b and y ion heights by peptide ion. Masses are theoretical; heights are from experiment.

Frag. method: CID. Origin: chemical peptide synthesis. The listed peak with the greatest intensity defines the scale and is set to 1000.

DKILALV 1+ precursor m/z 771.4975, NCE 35
• 244.13 <20> b2
• 357.21 <70> b3
• 415.29 <10> y4
• 470.30 <130> b4
• 528.38 <10> y5
• 541.33 <420> b5
• 654.42 <1000> b6
• 656.47 <30> y6

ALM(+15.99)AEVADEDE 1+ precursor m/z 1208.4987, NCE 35
• 403.20 <20> b4
• 532.24 <190> b5
• 631.31 <500> b6
• 677.26 <90> y6
• 702.35 <390> b7
• 806.31 <50> y7
• 817.38 <320> b8
• 877.34 <90> y8
• 946.42 <1000> b9
• 1024.38 <110> y9
• 1061.45 <660> b10
• 1137.46 <10> y10

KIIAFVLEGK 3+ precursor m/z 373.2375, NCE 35
• 147.11 <20> y1
• 204.13 <50> y2
• 213.66 <10> b4^2
• 223.63 <260> y4^2
• 273.17 <250> y5^2
• 287.19 <50> b5^2
• 333.18 <160> y3
• 336.73 <560> b6^2
• 346.70 <60> y6^2
• 355.27 <60> b3
• 382.22 <10> y7^2
• 393.27 <220> b7^2
• 426.31 <180> b4
• 446.26 <1000> y4
• 457.79 <60> b8^2
• 486.30 <10> b9^2
• 495.31 <10> y9^2
• 545.33 <190> y5
• 573.38 <620> b5
• 672.44 <210> b6

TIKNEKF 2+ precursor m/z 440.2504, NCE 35
• 166.09 <200> y1
• 215.14 <260> b2
• 294.18 <100> y2
• 333.18 <280> y5^2
• 343.23 <30> b3
• 357.71 <400> b6^2
• 389.73 <110> y6^2
• 423.22 <270> y3
• 457.28 <30> b4
• 537.27 <190> y4
• 586.32 <180> b5
• 665.36 <1000> y5
• 714.41 <250> b6
• 778.45 <10> y6

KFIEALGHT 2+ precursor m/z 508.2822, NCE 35
• 257.12 <43> y2
• 259.65 <87> b4^2
• 276.17 <304> b2
• 314.15 <174> y3
• 351.71 <478> b6^2
• 370.70 <391> y7^2
• 389.25 <174> b3
• 427.23 <130> y4
• 444.23 <130> y8^2
• 448.75 <1000> b8^2
• 518.30 <43> b4
• 589.33 <87> b5
• 627.31 <217> y6
• 702.42 <217> b6
• 740.39 <783> y7
• 759.44 <217> b7
• 887.46 <783> y8

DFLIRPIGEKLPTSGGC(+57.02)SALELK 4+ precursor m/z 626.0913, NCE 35
• 263.10 <70> b2
• 376.19 <40> b3
• 467.74 <10> y9^2
• 502.32 <30> y4
• 561.78 <20> y11^2
• 573.36 <30> y5
• 610.30 <20> y12^2
• 614.66 <20> b17^3
• 645.37 <10> b5
• 660.39 <40> y6
• 667.35 <10> b19^3
• 671.70 <80> y19^3
• 709.39 <480> y20^3
• 730.89 <10> y14^2
• 740.93 <20> b13^2
• 747.09 <1000> y21^3
• 784.45 <20> b14^2
• 785.75 <20> b22^3
• 795.41 <10> y15^2
• 812.96 <20> b15^2
• 823.92 <30> y16^2
• 841.47 <20> b16^2
• 1000.52 <10> b19^2
• 1041.57 <20> b9

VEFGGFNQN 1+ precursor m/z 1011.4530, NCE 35
• 375.16 <70> y3
• 376.19 <20> b3
• 490.23 <20> b5
• 522.23 <30> y4
• 579.25 <40> y5
• 636.27 <220> y6
• 637.30 <190> b6
• 751.34 <230> b7
• 783.34 <1000> y7
• 879.40 <620> b8
• 912.38 <20> y8

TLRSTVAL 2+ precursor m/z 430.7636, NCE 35
• 132.10 <210> y1
• 203.14 <460> y2
• 215.14 <70> b2
• 302.21 <40> y3
• 329.70 <30> b6^2
• 365.22 <540> b7^2
• 371.24 <70> b3
• 403.26 <170> y4
• 490.29 <30> y5
• 559.32 <80> b5
• 646.39 <210> y6
• 658.39 <950> b6
• 729.43 <1000> b7

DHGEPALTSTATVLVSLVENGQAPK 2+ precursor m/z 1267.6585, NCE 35
• 439.16 <180> b4
• 500.28 <100> y5
• 607.25 <70> b6
• 614.33 <140> y6
• 720.33 <270> b7
• 743.37 <170> y7
• 821.38 <160> b8
• 842.44 <250> y8
• 908.41 <50> b9
• 955.52 <160> y9
• 1000.06 <20> y20^2
• 1009.46 <70> b10
• 1042.55 <1000> y10
• 1048.58 <20> y21^2
• 1080.50 <240> b11
• 1141.62 <480> y11
• 1146.08 <120> b23^2
• 1181.54 <150> b12
• 1194.61 <20> b24^2
• 1210.15 <290> y24^2
• 1254.71 <790> y12
• 1280.61 <390> b13
• 1353.77 <180> y13
• 1393.70 <400> b14
• 1454.82 <350> y14
• 1492.76 <630> b15
• 1525.86 <200> y15
• 1579.80 <70> b16
• 1626.91 <200> y16
• 1692.88 <40> b17
• 1713.94 <360> y17
• 1791.95 <150> b18
• 1814.99 <410> y18
• 1920.99 <170> b19
• 1928.07 <160> y19

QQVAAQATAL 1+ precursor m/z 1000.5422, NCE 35
• 427.23 <20> b4
• 498.27 <60> b5
• 503.28 <40> y5
• 574.32 <40> y6
• 626.33 <110> b6
• 645.36 <30> y7
• 697.36 <200> b7
• 744.43 <60> y8
• 798.41 <330> b8
• 869.45 <1000> b9

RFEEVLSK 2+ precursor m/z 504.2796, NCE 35
• 147.11 <60> y1
• 234.14 <420> y2
• 304.18 <30> b2
• 347.23 <160> y3
• 387.71 <20> b6^2
• 431.23 <60> b7^2
• 433.22 <120> b3
• 446.30 <260> y4
• 562.26 <460> b4
• 575.34 <70> y5
• 661.33 <580> b5
• 704.38 <20> y6
• 774.41 <1000> b6
• 851.45 <50> y7
• 861.45 <480> b7

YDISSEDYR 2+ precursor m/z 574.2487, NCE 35
• 175.12 <10> y1
• 279.10 <330> b2
• 338.18 <520> y2
• 392.18 <170> b3
• 435.20 <530> y7^2
• 453.21 <100> y3
• 479.21 <210> b4
• 492.72 <20> y8^2
• 566.25 <210> b5
• 582.25 <210> y4
• 669.28 <680> y5
• 695.29 <50> b6
• 756.32 <1000> y6
• 810.32 <340> b7
• 869.40 <720> y7
• 973.38 <20> b8
• 984.43 <80> y8

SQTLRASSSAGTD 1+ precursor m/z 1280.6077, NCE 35
• 586.33 <310> b5
• 624.25 <50> y7
• 657.37 <200> b6
• 695.28 <50> y8
• 744.40 <20> b7
• 831.43 <150> b8
• 851.39 <50> y9
• 918.46 <200> b9
• 964.47 <370> y10
• 989.50 <90> b10
• 1046.52 <210> b11
• 1065.52 <140> y11
• 1147.57 <1000> b12
• 1193.58 <60> y12